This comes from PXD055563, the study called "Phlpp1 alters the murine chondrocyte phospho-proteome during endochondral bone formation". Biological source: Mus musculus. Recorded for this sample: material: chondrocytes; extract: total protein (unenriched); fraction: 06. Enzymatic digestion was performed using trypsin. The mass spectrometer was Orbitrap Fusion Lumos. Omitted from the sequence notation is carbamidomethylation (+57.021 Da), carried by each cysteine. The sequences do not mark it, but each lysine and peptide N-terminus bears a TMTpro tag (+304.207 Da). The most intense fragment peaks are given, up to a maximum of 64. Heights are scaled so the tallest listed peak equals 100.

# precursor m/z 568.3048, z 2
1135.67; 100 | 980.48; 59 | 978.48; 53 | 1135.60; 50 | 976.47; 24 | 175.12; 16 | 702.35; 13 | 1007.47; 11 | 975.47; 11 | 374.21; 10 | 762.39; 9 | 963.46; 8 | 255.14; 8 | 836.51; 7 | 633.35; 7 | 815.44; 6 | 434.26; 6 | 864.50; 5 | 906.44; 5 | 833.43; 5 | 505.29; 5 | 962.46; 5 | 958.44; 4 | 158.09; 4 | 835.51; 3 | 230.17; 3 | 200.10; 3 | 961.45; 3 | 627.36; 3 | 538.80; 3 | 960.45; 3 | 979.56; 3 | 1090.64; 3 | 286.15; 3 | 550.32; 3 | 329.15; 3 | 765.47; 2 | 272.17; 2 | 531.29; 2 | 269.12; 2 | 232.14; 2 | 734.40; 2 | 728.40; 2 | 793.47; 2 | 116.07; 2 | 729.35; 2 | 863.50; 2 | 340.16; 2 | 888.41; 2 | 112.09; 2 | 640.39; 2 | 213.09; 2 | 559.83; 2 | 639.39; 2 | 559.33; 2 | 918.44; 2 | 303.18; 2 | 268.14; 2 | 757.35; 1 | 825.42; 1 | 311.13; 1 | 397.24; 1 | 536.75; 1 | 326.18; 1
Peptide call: EAQEAQR
Probability correct: 98%
Modified residues: only the fixed ones
Molecular formula: C40[13C]7H79N13[15N]2O17
Precursor mass error: -0.3 ppm
Bonds covered: 6 of 6
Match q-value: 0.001
From protein: Paladin (Pald1, P70261)
Protein positions: 763-769
Neutral mass: 1134.595 Da
Residues whose order the peaks leave open: none
Ion assignments: {"y1": 175.12, "y2": 303.18, "y3": 374.21, "y6": 702.35, "b1": 434.26, "b2": 505.29, "b3": 633.35, "b4": 762.39, "b5": 833.43, "y1-NH3": 158.09, "y2-NH3": 286.15, "a4": 734.40, "p": 1135.60, "imm(R-NH3)": 112.09}